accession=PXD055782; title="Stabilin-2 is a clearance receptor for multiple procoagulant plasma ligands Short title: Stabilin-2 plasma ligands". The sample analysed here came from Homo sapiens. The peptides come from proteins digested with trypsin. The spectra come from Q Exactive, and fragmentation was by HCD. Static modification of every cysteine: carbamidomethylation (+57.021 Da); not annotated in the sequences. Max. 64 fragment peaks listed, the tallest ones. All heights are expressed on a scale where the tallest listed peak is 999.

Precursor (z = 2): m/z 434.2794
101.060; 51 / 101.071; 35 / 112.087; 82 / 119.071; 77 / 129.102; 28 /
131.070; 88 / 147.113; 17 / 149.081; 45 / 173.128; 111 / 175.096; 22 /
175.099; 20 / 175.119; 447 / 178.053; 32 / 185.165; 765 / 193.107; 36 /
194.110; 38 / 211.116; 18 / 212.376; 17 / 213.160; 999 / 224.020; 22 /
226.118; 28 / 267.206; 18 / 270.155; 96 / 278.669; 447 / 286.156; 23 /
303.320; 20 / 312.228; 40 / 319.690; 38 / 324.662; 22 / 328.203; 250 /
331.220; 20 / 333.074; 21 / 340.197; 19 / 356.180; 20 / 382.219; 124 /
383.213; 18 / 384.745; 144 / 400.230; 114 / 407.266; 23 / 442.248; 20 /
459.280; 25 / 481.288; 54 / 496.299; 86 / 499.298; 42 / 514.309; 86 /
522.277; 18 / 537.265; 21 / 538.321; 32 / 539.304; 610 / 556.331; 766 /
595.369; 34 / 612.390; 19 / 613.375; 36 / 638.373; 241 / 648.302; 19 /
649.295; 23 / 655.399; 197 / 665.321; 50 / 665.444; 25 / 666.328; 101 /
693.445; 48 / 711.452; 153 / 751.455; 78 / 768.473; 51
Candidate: VLVPQRR
Estimated probability: 0.99
Mods: none
Chemical formula: C38H70N14O9
Explained intensity: 77%
Bond coverage: 6 of 6
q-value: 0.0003
Source protein: Stabilin-2 (STAB2, Q8WWQ8)
Protein positions: 1126-1132
Order not fixed by the main ion series: none
Peak annotations: b2+ = 213.160, y4+ = 556.331, a2+ = 185.165, y4-NH3+ = 539.304, y1+ = 175.119, y4++ = 278.669, y5++ = 328.203, y5-NH3+ = 638.373, y5+ = 655.399, y6++ = 384.745, internal PQR = 382.219, y4-NH3++ = 270.155, immonium R-NH3 = 112.087, y6-NH3+ = 751.455, internal VPQR = 481.288, b6+ = 693.445, b3+ = 312.228, y5-NH3++ = 319.690, immonium Q = 101.071, y4-H2O+ = 538.321, internal PQ = 226.118, y3+ = 459.280, a6+ = 665.444, y2+ = 331.220, y3-NH3+ = 442.248